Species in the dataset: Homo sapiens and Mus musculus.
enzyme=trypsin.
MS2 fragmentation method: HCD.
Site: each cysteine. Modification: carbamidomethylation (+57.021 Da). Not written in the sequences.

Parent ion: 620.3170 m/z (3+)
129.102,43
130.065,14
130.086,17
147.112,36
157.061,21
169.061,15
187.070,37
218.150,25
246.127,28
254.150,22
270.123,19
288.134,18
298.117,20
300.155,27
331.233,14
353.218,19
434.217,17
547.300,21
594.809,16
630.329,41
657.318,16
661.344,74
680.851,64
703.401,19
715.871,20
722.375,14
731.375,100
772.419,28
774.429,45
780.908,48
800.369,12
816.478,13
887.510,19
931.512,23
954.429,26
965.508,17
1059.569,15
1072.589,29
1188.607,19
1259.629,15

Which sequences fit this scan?
#1 EWLDDKGQILNIQMR [probable]

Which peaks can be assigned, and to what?
y(5) (661.34); y(6) (774.43); y(9) (1072.59); y(13)++ (772.42); b(8)-H2O (954.43); y(4) (547.30); b(2)-H2O (298.12); y(12)++ (715.87); y(7) (887.51); a(2) (288.13); y(3) (434.22)

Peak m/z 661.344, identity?
The peak at m/z 661.344 is y(5): the last 5 residues (NIQMR), charge 1+.

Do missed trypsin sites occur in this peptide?
The missed-cleavage count is 1, with no cut after K6.

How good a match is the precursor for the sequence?
With a calculated m/z of 620.3208, the error comes to -6.2 ppm.

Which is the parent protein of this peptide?
Lupus La protein homolog (Ssb, P32067, Mus musculus), residues 129 to 143.